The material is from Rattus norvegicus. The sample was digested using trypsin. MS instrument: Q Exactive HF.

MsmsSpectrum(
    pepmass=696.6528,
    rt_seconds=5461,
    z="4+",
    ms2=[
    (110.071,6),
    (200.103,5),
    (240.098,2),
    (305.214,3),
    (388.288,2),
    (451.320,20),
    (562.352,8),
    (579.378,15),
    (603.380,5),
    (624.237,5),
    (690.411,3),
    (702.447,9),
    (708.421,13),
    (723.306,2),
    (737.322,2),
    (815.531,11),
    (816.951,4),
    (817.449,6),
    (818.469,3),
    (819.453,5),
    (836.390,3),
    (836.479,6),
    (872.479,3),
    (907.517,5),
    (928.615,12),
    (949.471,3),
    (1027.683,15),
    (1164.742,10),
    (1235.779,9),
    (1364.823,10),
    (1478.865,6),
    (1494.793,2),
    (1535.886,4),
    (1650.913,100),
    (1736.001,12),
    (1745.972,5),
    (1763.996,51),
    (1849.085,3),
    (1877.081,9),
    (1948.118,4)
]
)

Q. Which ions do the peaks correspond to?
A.
451.320: y1
579.378: y2
708.421: y3
836.479: y4
907.517: y5
603.380: b4
702.447: b5
815.531: b6
928.615: b7
1027.683: b8
1164.742: b9
1235.779: b10
1364.823: b11
1478.865: b12
1535.886: b13
1650.913: b14
1763.996: b15
1877.081: b16
1948.118: b17
562.352: y2-17
690.411: y3-18
818.469: y4-18
819.453: y4-17
816.951: b14-18^2
817.449: b14-17^2
1745.972: b15-18
1736.001: a15
1849.085: a16
200.103: internal AQ
110.071: imm. H
305.214: intact tag

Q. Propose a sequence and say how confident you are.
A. (+304.21)-GLGAVILVHAENGDLIAQEQK(+304.21) (99%)